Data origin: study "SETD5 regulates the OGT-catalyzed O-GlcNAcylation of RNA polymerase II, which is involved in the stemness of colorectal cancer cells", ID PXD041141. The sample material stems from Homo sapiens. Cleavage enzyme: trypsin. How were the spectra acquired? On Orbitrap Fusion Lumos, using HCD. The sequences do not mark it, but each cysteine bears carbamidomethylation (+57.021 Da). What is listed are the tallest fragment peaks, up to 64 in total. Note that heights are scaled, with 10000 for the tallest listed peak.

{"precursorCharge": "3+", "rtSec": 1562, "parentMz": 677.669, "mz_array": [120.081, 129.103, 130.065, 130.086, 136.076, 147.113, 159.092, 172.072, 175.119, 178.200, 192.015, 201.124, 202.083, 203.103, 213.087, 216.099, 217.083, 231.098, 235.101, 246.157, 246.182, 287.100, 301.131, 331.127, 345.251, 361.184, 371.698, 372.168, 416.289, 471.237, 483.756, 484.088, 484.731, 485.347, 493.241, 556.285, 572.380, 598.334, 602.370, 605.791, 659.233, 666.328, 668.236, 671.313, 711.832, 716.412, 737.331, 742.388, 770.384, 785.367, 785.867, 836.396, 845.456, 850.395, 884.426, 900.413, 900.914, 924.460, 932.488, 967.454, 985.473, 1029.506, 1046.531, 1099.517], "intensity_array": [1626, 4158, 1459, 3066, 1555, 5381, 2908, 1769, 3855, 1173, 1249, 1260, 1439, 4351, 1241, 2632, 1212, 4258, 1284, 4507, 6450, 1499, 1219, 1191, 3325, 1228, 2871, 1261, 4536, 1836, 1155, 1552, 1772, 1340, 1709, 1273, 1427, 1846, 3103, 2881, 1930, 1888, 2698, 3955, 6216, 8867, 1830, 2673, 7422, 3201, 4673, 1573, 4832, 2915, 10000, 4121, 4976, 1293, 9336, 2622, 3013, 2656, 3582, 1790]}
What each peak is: 147.113 [y(1)+]; 246.182 [y(2)+]; 345.251 [y(3)+]; 416.289 [y(4)+]; 602.370 [y(5)+]; 716.412 [y(6)+]; 845.456 [y(7)+]; 932.488 [y(8)+]; 1046.531 [y(9)+]; 172.072 [b(3)+]; 287.100 [b(4)+]; 556.285 [b(6)+]; 671.313 [b(7)+]; 770.384 [b(8)+]; 884.426 [b(9)+]; 985.473 [b(10)+]; 493.241 [b(10)++]; 1099.517 [b(11)+]; 129.103 [y(1)-H2O+]; 130.086 [y(1)-NH3+]; 1029.506 [y(9)-NH3+]; 967.454 [b(10)-H2O+]; 484.731 [b(10)-NH3++]; 742.388 [a(8)+]; 202.083 [internal NS]; 216.099 [internal NT]; 217.083 [internal SE]; 301.131 [internal NW]; 331.127 [internal NSE]; 372.168 [internal NWA]; 471.237 [internal NWAV]; 159.092 [imm W]
Best hit: GGGDIRDVNTNSENWAVVK
Match probability: 0.99
Modifications: none
Chemical formula: C85H135N27O31
Calculated monoisotopic mass: 2029.9817 Da
Bond coverage: 15 of 18
Neutral mass: 2029.985 Da
Order not shown by the fragments: I5-R6